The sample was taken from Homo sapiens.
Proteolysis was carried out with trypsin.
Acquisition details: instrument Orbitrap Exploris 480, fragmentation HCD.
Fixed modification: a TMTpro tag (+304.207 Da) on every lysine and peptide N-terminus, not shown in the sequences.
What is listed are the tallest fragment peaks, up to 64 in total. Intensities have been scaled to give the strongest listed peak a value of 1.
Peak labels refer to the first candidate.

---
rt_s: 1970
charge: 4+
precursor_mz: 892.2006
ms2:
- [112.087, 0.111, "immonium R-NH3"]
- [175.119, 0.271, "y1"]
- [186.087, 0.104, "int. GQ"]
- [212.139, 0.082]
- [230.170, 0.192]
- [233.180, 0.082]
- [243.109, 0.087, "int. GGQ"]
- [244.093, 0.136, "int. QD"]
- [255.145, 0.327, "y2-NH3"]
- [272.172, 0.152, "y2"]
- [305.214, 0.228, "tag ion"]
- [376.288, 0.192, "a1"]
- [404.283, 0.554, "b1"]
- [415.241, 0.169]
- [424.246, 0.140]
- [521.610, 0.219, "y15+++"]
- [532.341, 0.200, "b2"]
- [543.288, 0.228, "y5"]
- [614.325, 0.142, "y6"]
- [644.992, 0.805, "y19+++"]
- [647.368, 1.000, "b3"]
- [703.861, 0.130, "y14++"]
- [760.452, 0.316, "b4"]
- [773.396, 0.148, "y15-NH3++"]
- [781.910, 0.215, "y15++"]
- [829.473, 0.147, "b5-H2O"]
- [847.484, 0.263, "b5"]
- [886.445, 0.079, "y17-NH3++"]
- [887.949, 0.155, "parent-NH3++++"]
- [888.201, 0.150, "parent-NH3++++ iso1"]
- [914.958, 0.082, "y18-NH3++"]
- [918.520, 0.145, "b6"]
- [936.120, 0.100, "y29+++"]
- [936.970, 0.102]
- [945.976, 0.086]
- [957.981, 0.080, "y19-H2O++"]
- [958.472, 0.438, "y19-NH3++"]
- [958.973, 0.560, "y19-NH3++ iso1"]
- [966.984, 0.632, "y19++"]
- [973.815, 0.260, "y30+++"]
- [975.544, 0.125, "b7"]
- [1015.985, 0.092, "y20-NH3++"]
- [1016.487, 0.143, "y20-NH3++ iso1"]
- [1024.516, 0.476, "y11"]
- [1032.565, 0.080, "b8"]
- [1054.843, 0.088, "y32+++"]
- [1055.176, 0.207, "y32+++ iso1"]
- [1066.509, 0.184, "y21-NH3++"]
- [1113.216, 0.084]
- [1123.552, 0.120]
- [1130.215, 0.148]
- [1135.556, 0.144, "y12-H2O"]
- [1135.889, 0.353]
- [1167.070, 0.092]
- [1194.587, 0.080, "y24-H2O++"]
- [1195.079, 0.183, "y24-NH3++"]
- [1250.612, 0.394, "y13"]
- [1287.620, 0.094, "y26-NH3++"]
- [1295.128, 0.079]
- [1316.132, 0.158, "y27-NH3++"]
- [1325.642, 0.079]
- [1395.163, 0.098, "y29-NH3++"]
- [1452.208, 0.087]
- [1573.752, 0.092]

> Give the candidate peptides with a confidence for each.
#1 VQDLSAGGQGSLTDSGPERRPEGPGAQAPSSPR, 99%

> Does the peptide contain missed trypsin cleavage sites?
1, namely after R19.

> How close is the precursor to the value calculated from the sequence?
That is an error of -3.0 ppm, since the calculated m/z is 892.2033.